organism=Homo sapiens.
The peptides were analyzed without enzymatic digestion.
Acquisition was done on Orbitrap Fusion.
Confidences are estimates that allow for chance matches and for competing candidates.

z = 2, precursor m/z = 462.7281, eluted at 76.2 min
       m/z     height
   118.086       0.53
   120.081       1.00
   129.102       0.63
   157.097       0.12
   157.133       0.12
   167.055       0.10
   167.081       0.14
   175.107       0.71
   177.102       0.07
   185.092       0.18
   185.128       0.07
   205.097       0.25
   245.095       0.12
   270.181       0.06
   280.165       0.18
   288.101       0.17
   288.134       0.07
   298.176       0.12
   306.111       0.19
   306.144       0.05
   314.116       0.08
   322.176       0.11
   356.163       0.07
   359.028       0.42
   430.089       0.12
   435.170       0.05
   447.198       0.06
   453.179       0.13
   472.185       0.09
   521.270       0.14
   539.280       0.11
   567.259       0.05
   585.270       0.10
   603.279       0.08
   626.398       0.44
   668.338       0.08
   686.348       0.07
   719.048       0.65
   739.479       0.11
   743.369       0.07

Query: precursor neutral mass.
The neutral mass is 923.442 Da, from (m/z − 1.00728) × 2.

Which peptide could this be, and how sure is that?
GTM[Oxidation]PSIFGV - 99%

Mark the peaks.
y1 118.086, Imm-F 120.081, y2-H2O 157.097, y2 175.107, int. PSI-H2O 280.165, b3-H2O 288.101, int. PSI 298.176, b3 306.111, y3 322.176, b5-H2O 472.185, b6-CH4SO 539.280, b6-H2O 585.270, b6 603.279, b7-CH4SO 686.348, b8-CH4SO 743.369

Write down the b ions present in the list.
b3 and b6.